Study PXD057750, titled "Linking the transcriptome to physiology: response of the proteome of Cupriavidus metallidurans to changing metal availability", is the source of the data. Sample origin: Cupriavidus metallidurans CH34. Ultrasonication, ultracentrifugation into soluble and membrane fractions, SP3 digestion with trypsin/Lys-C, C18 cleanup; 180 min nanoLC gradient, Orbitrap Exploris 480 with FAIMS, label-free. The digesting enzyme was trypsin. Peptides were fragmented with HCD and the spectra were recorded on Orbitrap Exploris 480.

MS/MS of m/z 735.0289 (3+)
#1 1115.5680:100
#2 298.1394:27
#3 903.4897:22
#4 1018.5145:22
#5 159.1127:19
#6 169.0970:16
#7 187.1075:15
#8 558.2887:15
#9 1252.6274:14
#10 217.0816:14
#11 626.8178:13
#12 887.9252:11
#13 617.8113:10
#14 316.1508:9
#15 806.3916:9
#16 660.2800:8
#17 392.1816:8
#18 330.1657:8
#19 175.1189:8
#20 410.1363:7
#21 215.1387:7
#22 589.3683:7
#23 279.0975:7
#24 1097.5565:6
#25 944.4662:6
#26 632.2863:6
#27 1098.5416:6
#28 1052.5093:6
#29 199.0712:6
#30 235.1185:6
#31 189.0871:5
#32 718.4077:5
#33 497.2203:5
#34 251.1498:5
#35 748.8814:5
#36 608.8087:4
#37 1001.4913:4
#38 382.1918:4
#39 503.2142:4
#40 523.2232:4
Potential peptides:
1) VSELYDMIHPN(deam)ANETLTVR, probability 95%
PTMs: deamidation on N11
Molecular formula: C95H151N25O33S
Monoisotopic mass: 2202.0627 Da
Mass error: +1.0 ppm
Matched intensity: 95%
Cleavages seen: 13 of 18
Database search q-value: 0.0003
Protein's organism: Cupriavidus metallidurans
Peak labels:
#1 1115.5680:100 "y10+"
#2 298.1394:27 "b3-H2O+"
#3 903.4897:22 "y8+"
#4 1018.5145:22 "y9+"
#5 159.1127:19 "a2+"
#6 169.0970:16 "b2-H2O+"
#7 187.1075:15 "b2+"
#8 558.2887:15 "y10++"
#9 1252.6274:14 "y11+"
#10 217.0816:14 "int(SE)"
#11 626.8178:13 "y11++"
#12 887.9252:11 "y15++"
#13 617.8113:10 "y11-H2O++"
#14 316.1508:9 "b3+"
#15 806.3916:9 "y14++"
#16 660.2800:8 "?"
#17 392.1816:8 "int(LYD)"
#18 330.1657:8 "int(SEL)"
#19 175.1189:8 "y1+"
#20 410.1363:7 "int(YDM)"
#21 215.1387:7 "int(TL)"
#22 589.3683:7 "y5+"
#23 279.0975:7 "int(YD)"
#24 1097.5565:6 "y10-H2O+"
#25 944.4662:6 "y16++"
#26 632.2863:6 "?"
#27 1098.5416:6 "y10-NH3+"
#28 1052.5093:6 "y18++"
#29 199.0712:6 "int(SE-H2O)"
#30 235.1185:6 "int(HP)"
#31 189.0871:5 "int(SE-CO)"
#32 718.4077:5 "y6+"
#33 497.2203:5 "int(DMIH)"
#34 251.1498:5 "int(IH)"
#35 748.8814:5 "y13++"
#36 608.8087:4 "?"
#37 1001.4913:4 "y9-NH3+"
#38 382.1918:4 "int(MIH)"
#39 503.2142:4 "?"
#40 523.2232:4 "int(LYDM)"